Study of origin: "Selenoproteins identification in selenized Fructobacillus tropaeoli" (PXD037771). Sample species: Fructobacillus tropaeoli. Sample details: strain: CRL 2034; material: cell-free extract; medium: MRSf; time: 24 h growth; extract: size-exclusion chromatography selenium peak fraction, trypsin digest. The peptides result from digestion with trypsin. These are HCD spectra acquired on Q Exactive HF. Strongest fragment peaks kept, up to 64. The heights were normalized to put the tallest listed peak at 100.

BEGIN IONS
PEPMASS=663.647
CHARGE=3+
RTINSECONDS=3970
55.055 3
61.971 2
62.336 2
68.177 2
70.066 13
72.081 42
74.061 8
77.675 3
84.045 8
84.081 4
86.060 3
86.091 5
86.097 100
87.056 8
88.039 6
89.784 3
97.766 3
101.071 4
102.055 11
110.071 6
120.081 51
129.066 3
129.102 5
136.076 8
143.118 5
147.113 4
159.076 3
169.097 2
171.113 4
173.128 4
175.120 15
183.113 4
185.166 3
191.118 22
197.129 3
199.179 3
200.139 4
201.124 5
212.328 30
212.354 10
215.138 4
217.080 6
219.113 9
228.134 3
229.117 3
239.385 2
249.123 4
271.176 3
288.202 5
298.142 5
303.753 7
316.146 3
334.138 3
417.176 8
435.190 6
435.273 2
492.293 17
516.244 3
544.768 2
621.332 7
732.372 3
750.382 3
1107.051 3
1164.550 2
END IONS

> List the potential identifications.
* AFDTVFTNLDDEEGFIR 0.99

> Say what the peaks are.
imm V (72.081), imm T (74.061), imm E-18 (84.045), imm L/I (86.097), imm N (87.056), imm D (88.039), imm E (102.055), imm F (120.081), internal TV-28 (173.128), y1 (175.120), internal TV-18 (183.113), a2 (191.118), internal NL-28 (200.139), internal TV (201.124), internal DT (217.080), b2 (219.113), internal NL (228.134), internal LD (229.117), internal FT (249.123), y2-17 (271.176), y2 (288.202), b3 (334.138), b4-18 (417.176), b4 (435.190), y3 (435.273), y4 (492.293), b5-18 (516.244), y5 (621.332), y6-18 (732.372), y6 (750.382)

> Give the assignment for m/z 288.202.
The peak at m/z 288.202 is the ion y2, which here means the last 2 residues (IR), charge 1+.

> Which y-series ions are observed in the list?
y1, y2, y3, y4, y5 and y6.

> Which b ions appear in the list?
b2, b3 and b4.

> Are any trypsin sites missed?
No missed sites.